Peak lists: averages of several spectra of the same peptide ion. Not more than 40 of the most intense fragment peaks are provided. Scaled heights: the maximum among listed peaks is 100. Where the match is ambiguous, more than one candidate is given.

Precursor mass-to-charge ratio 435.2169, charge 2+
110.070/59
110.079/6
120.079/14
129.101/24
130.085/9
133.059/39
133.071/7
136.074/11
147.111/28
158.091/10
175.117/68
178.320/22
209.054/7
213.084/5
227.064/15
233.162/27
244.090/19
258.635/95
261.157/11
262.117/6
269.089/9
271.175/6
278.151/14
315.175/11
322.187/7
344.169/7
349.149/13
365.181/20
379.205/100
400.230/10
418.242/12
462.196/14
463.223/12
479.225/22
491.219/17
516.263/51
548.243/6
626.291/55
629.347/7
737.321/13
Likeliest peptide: E(pyro)EIHGFR
Probability correct: 0.99
Modified residues: cyclisation to pyroglutamate on E1
Monoisotopic mass: 868.4192 Da
From protein: Dye-decolorizing peroxidase YfeX (yfeX, P76536)
Taxon: Escherichia coli
Stretches of unproven order: E1-E2
Explained peaks: Imm-H (110.070); Imm-F (120.079); y1-17 (158.091); y1 (175.117); a2 (213.084); y4(2+) (258.635); y5(2+) (315.175); y2 (322.187); y3 (379.205); a4 (463.223); b4 (491.219); y4 (516.263); b5 (548.243); y5 (629.347)

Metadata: Species: Escherichia coli. The spectra were recorded with HCD fragmentation.